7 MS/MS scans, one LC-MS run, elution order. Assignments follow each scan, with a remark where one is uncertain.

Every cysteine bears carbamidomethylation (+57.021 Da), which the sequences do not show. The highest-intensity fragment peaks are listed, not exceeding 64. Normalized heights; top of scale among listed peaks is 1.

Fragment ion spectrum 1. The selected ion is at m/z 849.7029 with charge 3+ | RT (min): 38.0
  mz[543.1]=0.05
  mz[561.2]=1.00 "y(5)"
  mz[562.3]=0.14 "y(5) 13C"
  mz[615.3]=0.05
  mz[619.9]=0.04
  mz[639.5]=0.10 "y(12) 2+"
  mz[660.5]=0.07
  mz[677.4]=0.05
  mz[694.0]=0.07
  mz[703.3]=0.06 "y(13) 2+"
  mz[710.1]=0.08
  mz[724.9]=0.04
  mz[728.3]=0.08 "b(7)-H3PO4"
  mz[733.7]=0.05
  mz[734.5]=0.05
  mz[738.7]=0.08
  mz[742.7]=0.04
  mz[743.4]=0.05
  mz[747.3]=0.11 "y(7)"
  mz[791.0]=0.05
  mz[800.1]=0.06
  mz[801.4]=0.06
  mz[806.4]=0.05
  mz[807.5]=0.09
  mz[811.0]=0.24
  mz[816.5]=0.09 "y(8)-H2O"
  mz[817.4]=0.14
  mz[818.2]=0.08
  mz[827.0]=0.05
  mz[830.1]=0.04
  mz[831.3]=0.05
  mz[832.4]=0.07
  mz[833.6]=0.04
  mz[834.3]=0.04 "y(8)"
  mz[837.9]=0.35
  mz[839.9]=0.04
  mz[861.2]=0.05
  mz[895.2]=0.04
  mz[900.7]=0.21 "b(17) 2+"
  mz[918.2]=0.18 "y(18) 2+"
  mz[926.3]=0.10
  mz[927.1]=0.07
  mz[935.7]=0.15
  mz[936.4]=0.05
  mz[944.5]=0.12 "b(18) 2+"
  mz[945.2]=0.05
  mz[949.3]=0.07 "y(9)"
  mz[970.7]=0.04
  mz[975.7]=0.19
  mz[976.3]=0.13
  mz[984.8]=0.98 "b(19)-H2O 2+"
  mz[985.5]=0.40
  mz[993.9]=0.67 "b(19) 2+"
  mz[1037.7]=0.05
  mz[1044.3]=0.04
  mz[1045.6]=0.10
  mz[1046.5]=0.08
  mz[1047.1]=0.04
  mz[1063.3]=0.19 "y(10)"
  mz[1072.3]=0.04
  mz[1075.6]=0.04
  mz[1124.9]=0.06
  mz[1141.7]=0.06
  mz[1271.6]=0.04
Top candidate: NSSS(ph)PCISGTAQTLNDSSVPSETK - 60% / NS(ph)SSPCISGTAQTLNDSSVPSETK - 15% / NSS(ph)SPCISGTAQTLNDSSVPSETK - 15%
Too few site-determining ions to place the modification firmly.
Organism: Mus musculus

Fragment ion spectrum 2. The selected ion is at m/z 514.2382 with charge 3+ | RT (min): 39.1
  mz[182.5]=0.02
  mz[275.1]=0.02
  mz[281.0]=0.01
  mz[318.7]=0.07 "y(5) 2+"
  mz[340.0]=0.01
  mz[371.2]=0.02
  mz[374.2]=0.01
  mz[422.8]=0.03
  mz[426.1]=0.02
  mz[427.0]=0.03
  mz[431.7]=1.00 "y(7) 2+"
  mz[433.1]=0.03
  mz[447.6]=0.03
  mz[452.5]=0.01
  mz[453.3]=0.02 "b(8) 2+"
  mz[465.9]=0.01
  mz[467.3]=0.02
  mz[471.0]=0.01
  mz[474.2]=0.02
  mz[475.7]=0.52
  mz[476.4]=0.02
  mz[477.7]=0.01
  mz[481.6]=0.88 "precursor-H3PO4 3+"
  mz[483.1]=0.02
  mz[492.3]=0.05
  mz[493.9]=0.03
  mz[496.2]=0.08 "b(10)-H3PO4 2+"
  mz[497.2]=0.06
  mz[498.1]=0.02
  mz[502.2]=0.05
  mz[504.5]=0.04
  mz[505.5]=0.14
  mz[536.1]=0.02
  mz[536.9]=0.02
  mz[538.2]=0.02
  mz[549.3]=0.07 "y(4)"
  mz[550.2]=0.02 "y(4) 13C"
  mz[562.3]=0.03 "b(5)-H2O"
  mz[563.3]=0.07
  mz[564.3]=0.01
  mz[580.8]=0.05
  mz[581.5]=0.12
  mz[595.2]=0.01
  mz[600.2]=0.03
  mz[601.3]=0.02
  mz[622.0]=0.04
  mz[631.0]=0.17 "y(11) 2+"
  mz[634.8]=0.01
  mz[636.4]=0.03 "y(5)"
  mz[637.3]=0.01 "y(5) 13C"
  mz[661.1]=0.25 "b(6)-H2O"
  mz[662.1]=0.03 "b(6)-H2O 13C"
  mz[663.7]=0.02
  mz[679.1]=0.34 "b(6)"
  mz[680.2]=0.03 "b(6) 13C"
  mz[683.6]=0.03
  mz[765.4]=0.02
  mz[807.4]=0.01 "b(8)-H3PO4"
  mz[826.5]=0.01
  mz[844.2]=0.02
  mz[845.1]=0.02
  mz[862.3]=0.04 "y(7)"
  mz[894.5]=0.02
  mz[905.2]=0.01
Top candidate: S(ph)LPTTVPESPNYR - 95%
Organism: Mus musculus

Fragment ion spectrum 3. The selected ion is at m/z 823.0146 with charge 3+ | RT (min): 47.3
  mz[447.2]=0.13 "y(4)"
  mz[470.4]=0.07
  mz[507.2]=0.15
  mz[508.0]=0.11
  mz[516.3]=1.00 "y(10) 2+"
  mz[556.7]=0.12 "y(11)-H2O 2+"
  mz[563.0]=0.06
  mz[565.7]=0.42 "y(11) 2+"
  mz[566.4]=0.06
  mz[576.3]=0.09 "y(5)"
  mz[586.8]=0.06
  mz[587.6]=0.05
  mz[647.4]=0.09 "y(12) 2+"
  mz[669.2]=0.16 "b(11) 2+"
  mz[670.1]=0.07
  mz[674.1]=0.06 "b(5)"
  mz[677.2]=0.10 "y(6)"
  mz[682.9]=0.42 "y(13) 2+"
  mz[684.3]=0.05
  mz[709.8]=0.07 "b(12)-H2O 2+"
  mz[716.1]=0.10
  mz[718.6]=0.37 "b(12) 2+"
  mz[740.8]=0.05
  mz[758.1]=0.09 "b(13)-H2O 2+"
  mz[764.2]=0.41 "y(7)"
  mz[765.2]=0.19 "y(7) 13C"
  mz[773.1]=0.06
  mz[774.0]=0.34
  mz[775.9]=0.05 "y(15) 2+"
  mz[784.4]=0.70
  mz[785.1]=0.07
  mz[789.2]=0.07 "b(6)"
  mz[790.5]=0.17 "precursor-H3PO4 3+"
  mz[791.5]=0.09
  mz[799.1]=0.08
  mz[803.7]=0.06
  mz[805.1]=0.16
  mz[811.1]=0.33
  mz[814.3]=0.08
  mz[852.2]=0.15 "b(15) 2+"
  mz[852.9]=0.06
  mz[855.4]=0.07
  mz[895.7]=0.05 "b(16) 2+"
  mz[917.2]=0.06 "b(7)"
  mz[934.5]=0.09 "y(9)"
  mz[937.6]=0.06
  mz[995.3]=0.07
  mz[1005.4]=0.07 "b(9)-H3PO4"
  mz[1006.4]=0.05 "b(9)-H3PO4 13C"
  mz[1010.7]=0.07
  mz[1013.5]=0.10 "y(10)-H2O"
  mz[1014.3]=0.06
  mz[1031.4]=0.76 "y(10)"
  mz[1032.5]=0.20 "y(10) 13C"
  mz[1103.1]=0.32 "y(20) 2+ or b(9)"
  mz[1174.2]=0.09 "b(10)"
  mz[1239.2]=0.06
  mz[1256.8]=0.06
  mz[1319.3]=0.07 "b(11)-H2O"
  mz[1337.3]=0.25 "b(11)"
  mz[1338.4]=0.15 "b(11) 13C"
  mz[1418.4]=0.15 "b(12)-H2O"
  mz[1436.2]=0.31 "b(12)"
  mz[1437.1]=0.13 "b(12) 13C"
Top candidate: DFS(ph)DEDQSVAYVPGISTEGNTR - 99%

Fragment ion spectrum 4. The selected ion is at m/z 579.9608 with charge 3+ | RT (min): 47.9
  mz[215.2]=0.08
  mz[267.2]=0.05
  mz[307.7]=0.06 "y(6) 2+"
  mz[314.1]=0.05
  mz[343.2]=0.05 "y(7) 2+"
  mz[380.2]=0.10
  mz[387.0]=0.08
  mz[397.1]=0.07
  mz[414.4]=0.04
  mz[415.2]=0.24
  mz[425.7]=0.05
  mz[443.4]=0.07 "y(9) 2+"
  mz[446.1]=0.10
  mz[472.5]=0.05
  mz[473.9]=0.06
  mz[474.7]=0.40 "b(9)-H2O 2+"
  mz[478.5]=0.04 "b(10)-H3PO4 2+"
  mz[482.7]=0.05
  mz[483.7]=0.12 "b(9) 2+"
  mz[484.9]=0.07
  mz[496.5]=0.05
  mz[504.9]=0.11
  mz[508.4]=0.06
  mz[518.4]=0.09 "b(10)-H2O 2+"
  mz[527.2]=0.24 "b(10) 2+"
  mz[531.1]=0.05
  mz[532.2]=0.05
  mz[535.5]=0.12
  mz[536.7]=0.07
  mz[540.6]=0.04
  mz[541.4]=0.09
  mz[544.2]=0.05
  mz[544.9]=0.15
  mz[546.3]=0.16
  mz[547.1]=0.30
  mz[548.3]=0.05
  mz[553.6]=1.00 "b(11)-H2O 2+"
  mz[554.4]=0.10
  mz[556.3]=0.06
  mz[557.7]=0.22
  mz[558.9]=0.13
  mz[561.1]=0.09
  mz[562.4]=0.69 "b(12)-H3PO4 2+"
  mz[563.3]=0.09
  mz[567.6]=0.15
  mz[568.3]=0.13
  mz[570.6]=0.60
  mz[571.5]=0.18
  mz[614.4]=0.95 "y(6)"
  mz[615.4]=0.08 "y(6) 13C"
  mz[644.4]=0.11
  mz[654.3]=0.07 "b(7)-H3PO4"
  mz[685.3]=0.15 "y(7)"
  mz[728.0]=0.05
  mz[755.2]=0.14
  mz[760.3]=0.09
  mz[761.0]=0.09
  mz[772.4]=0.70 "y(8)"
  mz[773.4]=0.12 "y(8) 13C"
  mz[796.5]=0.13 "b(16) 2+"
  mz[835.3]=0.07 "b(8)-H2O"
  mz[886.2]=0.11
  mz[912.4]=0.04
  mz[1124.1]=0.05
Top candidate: SLSS(ph)PTVTLSAPLEGAK - 50% / S(ph)LSSPTVTLSAPLEGAK - 20% / SLS(ph)SPTVTLSAPLEGAK - 10% / SLSSPT(ph)VTLSAPLEGAK - 5%
Too few site-determining ions to place the modification firmly.
Organism: Mus musculus

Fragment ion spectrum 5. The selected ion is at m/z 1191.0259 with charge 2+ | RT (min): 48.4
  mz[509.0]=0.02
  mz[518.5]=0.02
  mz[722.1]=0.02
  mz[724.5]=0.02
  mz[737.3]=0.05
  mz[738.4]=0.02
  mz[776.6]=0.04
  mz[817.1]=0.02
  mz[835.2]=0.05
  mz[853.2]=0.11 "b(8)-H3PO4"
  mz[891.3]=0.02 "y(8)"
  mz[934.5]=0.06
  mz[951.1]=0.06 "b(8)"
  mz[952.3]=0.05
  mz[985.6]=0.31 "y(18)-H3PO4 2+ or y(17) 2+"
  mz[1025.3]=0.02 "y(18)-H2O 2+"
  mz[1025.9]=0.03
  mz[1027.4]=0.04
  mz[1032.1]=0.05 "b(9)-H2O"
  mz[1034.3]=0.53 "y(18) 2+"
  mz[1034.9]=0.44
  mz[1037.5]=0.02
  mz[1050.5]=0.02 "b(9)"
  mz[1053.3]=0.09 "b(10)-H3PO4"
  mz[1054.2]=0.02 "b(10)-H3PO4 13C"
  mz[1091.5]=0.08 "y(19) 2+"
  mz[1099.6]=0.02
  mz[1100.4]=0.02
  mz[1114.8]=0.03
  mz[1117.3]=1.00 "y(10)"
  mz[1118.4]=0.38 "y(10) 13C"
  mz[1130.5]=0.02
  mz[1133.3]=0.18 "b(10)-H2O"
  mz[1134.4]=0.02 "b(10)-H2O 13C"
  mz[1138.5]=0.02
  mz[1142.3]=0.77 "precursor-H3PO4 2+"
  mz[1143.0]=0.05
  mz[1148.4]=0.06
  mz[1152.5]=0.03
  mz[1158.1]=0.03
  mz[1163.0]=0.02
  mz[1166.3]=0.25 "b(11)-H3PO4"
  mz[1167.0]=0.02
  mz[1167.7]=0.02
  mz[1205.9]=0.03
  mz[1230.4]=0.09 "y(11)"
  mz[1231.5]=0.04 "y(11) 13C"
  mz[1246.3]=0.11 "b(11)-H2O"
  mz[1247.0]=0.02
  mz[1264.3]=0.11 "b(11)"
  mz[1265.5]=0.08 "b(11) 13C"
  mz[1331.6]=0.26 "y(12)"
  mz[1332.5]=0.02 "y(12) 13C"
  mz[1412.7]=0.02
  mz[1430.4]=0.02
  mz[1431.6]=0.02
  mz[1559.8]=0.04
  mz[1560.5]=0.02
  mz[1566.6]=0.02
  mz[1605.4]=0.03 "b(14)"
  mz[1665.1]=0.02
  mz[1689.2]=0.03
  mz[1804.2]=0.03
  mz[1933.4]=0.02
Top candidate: SLIPS(ph)DEEVTLPEDEESGQAR - 95% / S(ph)LIPSDEEVTLPEDEESGQAR - 5%
Too few site-determining ions to place the modification firmly.
Organism: Mus musculus

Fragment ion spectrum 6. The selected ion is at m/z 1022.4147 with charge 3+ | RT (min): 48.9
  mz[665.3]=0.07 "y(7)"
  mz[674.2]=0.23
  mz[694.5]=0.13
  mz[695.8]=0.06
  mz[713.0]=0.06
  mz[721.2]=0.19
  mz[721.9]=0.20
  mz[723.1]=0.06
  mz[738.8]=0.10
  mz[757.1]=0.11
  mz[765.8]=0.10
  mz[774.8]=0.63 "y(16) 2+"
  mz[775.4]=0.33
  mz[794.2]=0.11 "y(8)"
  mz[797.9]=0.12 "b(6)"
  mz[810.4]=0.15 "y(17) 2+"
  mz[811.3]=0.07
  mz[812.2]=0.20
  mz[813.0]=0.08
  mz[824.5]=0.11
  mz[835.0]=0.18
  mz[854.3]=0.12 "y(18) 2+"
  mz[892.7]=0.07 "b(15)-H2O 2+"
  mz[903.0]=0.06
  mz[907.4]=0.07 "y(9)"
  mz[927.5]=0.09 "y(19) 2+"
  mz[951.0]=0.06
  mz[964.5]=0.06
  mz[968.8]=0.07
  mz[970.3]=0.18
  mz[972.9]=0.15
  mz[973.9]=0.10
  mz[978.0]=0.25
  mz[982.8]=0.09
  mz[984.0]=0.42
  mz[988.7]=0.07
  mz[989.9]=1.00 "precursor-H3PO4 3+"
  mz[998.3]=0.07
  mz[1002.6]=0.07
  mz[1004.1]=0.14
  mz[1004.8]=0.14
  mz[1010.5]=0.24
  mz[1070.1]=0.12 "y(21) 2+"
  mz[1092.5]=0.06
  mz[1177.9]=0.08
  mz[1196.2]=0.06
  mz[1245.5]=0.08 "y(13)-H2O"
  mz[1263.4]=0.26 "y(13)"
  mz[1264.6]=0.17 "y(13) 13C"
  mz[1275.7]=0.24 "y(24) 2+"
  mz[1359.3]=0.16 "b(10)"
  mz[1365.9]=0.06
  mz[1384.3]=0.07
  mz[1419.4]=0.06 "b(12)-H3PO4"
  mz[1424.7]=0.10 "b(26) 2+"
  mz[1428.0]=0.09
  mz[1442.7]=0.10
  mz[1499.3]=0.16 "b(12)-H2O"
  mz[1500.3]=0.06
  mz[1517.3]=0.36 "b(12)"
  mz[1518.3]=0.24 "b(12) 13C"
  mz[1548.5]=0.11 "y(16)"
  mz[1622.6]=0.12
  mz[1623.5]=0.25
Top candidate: SNS(ph)FS(ph)DEREFSAPSTPTGTLEFAGGDAK - 35% / S(ph)NSFS(ph)DEREFSAPSTPTGTLEFAGGDAK - 35% / S(ph)NS(ph)FSDEREFSAPSTPTGTLEFAGGDAK - 15%
Too few site-determining ions to place the modification firmly.

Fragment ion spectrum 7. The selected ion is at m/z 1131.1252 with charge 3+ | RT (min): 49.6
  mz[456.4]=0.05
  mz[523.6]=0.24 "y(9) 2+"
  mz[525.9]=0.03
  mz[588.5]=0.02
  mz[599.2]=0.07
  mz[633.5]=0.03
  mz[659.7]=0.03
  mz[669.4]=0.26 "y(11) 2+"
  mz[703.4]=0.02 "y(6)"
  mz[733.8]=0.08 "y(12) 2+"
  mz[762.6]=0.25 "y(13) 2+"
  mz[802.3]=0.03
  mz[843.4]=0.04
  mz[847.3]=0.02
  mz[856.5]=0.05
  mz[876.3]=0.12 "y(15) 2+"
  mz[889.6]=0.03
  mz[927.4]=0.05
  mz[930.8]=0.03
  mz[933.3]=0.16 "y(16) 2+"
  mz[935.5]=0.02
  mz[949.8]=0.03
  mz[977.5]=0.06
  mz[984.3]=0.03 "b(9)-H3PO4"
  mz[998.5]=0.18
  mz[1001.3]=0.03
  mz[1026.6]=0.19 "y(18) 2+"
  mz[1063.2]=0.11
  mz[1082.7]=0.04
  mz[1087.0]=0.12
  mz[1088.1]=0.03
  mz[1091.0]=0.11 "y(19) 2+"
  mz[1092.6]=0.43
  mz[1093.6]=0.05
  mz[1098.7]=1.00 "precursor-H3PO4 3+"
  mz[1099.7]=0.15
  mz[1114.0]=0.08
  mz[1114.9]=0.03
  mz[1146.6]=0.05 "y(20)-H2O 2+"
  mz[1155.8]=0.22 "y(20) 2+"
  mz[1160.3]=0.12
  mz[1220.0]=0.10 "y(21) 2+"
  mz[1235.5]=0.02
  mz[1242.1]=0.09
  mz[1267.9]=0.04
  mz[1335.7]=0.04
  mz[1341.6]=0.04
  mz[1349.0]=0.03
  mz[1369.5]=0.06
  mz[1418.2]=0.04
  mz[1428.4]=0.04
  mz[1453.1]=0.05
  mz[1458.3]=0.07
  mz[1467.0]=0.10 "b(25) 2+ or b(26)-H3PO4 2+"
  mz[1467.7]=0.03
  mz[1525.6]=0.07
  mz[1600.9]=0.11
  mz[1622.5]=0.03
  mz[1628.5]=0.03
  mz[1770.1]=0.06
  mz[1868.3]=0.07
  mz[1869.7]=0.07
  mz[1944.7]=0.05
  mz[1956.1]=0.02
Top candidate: (ac)-S(ph)DLGSEELEEEGENDLGEYEGERNEVGER - 50% / (ac)-SDLGS(ph)EELEEEGENDLGEYEGERNEVGER - 40%
Too few site-determining ions to place the modification firmly.
Organism: Mus musculus

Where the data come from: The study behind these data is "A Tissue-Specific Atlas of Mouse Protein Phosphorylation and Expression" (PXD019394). Sample organism: Mus musculus. The sample: run type: fraction series; material: testis; extract: phosphopeptides, SCX-IMAC enrichment; fraction: 3. Proteolytic enzyme: trypsin. Instrument used: LTQ Orbitrap. Fragmentation used: CID. Low-resolution MS/MS; allow 0.5 m/z on fragment masses.